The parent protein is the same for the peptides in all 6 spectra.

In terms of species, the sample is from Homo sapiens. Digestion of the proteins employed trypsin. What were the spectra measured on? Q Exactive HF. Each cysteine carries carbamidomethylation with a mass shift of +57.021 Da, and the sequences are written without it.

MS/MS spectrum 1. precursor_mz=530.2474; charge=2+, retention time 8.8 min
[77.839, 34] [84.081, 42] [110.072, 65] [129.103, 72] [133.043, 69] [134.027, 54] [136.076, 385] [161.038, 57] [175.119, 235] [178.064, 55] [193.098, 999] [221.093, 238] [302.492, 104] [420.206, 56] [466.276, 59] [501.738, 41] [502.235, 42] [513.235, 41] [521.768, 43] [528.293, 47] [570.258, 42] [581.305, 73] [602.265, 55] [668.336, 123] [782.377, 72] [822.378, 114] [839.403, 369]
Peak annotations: y1 +R (175.119); y3 +YK (466.276); y4 +D (581.305); y5 +S (668.336); y6 +N (782.377); y7 +G (839.403); y7^2 (420.206); y8^2 +Y (501.738); b2 +GY (221.093); y7-17 (822.378); a2 (193.098); imm(K-17) (84.081); imm(Y) (136.076); y8^2 M+1 (502.235)
Top hit: GYGNSDYKR
Estimated confidence: high, 99%
Other possibilities: nothing close

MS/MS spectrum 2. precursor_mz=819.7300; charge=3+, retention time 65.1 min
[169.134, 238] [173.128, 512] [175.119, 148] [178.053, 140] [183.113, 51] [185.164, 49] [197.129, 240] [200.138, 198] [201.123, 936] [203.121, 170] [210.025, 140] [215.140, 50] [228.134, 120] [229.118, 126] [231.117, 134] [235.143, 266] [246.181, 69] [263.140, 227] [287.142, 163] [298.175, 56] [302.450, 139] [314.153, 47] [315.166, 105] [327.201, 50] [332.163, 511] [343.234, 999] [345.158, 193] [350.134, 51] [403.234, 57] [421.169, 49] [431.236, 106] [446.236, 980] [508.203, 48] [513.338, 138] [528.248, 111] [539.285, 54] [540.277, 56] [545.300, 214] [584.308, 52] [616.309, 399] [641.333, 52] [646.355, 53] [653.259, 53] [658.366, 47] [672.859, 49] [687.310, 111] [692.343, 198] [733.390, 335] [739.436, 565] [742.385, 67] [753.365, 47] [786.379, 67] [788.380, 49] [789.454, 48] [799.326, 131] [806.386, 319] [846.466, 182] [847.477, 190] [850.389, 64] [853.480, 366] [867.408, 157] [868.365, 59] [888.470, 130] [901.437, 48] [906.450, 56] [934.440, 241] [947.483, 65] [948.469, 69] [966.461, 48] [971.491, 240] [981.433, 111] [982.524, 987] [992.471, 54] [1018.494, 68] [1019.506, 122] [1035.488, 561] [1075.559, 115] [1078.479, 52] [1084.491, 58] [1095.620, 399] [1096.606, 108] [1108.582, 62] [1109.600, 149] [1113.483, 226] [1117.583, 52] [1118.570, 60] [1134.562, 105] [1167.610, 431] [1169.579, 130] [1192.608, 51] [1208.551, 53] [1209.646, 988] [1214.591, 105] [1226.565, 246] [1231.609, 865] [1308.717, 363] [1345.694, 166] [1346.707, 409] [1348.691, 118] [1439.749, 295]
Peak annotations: y1 +R (175.119); y4 +PSS (446.236); y5 +V (545.300); y6 +M(ox) (692.343); y7 +N (806.386); y8 +Q (934.440); y9 +T (1035.488); y10 +V (1134.562); y11 +P (1231.609); y11^2 (616.309); b3 +FSD (350.134); b4 +A (421.169); b5 +S (508.203); b7 +YQ (799.326); b10 +SIN (1113.483); b11 +I (1226.565); y7-64 (742.385); y7-18 (788.380); y9-64 (971.491); y11-64 (1167.610); y11-17 (1214.591); y11-64^2 (584.308); b6-18 (653.259); b9-18 (981.433); b11-18 (1208.551); PVT internal (298.175); SIN internal (315.166); PVTQN internal (540.277); PVTQNM(ox) internal (687.310)
Top hit: FSDASYQSINIPVTQNM(ox)VPSSR
Estimated confidence: high, 99%
Other possibilities: nothing close

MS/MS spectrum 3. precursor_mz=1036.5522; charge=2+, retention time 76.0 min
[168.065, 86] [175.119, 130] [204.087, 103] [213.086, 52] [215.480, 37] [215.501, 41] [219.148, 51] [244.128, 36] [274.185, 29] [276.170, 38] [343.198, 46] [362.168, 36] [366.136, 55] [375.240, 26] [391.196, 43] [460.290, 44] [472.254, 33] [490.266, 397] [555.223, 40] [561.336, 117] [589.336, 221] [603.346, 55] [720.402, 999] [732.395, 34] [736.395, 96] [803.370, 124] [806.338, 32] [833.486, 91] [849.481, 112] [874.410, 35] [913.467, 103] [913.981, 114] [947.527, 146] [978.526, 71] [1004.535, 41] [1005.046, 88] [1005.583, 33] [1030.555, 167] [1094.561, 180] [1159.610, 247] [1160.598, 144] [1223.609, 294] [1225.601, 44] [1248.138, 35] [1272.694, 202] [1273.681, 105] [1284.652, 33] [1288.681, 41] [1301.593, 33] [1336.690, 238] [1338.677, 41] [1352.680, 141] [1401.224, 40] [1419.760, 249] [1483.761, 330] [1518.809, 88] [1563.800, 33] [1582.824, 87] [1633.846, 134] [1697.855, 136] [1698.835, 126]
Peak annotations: y1 +R (175.119); y2 +V (274.185); y4 +SV (460.290); y6 +PY (720.402); y7 +I (833.486); y8 +N (947.527); y9 +M(ox) (1094.561); y10 +E (1223.609); y11 +L (1336.690); y12 +F (1483.761); y13 +V (1582.824); y14 +D (1697.855); y15^2 +K (913.467); b3 +VFK (375.240); b4 +D (490.266); b5 +V (589.336); b6 +F (736.395); b7 +L (849.481); b8 +E (978.526); b11 +M(ox)NI (1352.680); y10-64 (1159.610); y11-64 (1272.694); y12-64 (1419.760); y14-64 (1633.846); b4-18 (472.254); b11-64 (1288.681); a2 (219.148); a5 (561.336); KD internal (244.128); FK internal (276.170); KDV internal (343.198); DVF internal (362.168); FKD internal (391.196)
Top hit: VFKDVFLEM(ox)NIPYSVVR
Estimated confidence: high, 99%
Other possibilities: nothing close

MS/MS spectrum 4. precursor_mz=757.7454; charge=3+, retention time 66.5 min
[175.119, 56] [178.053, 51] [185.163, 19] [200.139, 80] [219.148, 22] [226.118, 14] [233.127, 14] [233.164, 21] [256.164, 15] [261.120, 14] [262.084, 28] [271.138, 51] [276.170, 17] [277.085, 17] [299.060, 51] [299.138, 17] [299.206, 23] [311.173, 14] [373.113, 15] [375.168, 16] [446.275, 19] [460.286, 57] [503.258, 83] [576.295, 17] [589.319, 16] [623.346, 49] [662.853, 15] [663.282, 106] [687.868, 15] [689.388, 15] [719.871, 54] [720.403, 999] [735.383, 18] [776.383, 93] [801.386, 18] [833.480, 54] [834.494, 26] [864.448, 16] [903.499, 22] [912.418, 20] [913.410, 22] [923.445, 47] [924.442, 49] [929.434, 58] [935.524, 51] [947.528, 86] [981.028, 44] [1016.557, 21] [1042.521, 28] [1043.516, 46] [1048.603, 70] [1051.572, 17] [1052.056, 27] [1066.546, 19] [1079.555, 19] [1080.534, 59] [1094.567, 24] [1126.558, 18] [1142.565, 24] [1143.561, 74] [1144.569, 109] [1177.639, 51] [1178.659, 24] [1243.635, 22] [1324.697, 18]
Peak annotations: y1 +R (175.119); y4 +SVV (460.286); y5 +Y (623.346); y6 +P (720.403); y7 +I (833.480); y8 +N (947.528); y9 +M(ox) (1094.567); b2 +AK (200.139); b3 +V (299.206); b4 +F (446.275); b6 +KD (689.388); b8 +VF (935.524); b9 +L (1048.603); b10 +E (1177.639); b11 +M(ox) (1324.697); b11^2 (662.853); b12^2 +N (719.871); PY-28 internal (233.127); PY internal (261.120); M(ox)N internal (262.084); FK internal (276.170); EM(ox) internal (277.085); M(ox)NI internal (375.168)
Top hit: AKVFKDVFLEM(ox)NIPYSVVR
Estimated confidence: high, 99%
Other possibilities: nothing close

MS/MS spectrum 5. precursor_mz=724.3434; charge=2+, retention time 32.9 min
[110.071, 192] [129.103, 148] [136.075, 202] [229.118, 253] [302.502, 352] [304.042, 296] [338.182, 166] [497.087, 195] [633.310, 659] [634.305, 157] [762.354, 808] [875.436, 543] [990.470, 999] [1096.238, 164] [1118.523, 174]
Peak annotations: y2 +YR (338.182); y5 +ASH (633.310); y6 +E (762.354); y7 +I (875.436); y8 +D (990.470); y9 +Q (1118.523); b2 +ID (229.118); imm(H) (110.071); imm(Y) (136.075)
Top hit: IDTQDIEASHYR
Estimated confidence: high, 99%
Other possibilities: nothing close

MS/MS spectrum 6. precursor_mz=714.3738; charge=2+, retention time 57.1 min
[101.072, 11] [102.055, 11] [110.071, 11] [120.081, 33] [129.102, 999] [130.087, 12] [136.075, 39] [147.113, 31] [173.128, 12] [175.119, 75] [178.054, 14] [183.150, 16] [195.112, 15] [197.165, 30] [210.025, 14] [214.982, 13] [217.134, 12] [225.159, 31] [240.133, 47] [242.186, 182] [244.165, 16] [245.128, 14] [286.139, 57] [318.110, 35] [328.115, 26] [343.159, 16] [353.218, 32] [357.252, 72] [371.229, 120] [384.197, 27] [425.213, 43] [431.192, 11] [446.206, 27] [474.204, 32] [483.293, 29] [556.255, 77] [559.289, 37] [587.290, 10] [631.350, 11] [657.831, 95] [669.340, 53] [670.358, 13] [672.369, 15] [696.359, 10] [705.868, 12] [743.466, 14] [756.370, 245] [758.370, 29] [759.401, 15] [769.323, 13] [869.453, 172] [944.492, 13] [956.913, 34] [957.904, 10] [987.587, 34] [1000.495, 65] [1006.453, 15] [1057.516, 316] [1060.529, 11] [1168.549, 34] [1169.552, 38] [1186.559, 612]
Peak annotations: y1 +R (175.119); y3 +SY (425.213); y4 +M (556.255); y5 +I (669.340); y6 +S (756.370); y7 +L (869.453); y8 +M (1000.495); y9 +G (1057.516); y10 +E (1186.559); y11^2 +K (657.831); b2 +LK (242.186); b3 +E (371.229); b5 +GM (559.289); b6 +L (672.369); b7 +S (759.401); y10-18 (1168.549); b2-17 (225.159); b3-18 (353.218); EGM internal (318.110); KEGM internal (446.206); imm(E) (102.055); imm(Y) (136.075); y10-18 M+1 (1169.552)
Top hit: LKEGMLSIMSYR
Estimated confidence: high, 99%
Other possibilities: nothing close

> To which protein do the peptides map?
Complement C5 (C5, P01031).